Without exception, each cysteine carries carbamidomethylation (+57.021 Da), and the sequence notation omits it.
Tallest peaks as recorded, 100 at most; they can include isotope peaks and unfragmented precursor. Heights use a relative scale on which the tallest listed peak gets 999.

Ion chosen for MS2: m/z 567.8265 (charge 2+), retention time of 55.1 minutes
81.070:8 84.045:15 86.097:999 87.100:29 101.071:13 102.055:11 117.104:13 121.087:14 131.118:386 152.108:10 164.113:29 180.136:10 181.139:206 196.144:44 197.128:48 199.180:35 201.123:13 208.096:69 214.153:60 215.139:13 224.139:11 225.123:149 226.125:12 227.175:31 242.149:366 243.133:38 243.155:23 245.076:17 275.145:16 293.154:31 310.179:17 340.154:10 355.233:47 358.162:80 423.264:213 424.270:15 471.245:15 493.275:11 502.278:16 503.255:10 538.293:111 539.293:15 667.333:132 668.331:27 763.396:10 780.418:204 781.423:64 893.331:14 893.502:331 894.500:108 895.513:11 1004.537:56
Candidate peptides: {"IQIGTQAIER[+6.0201]": "very likely, 90%"}
Share of listed intensity explained: 73%
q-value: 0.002
Protein match: E3 ubiquitin-protein ligase UBR4 (UBR4, Q5T4S7)
Measured neutral mass: 1133.638 Da
Fragment annotation: 181.14 = y1; 310.18 = y2; 423.26 = y3; 780.42 = y7; 893.50 = y8; 242.15 = b2; 355.23 = b3; 164.11 = y1-17; 293.15 = y2-17; 763.40 = y7-17; 1004.54 = y9-17; 502.28 = y9-18^2; 224.14 = b2-18; 225.12 = b2-17; 214.15 = a2; 215.14 = int IE-28; 243.13 = int IE; 84.05 = Imm-E-18; 86.10 = Imm-L/I; 101.07 = Imm-Q; 102.06 = Imm-E; 87.10 = Imm-L/I 13C; 226.13 = b2-17 13C; 243.16 = b2 13C; 424.27 = y3 13C; 781.42 = y7 13C; 894.50 = y8 13C

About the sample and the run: Origin (species): Homo sapiens. The study examines how intrinsic aging and photoaging change the proteomic composition of the human dermal extracellular matrix. Skin from six donors in two groups (likely young and aged) was sampled at the hip, the inner arm (sun-protected) and the forearm (sun-exposed). Each sample was split into sequential cellular, soluble ECM and insoluble ECM fractions, which were analysed separately. Sample conditions: material: skin, hip. The proteins were cleaved with trypsin. Mass spectrometer used: LTQ Orbitrap Velos.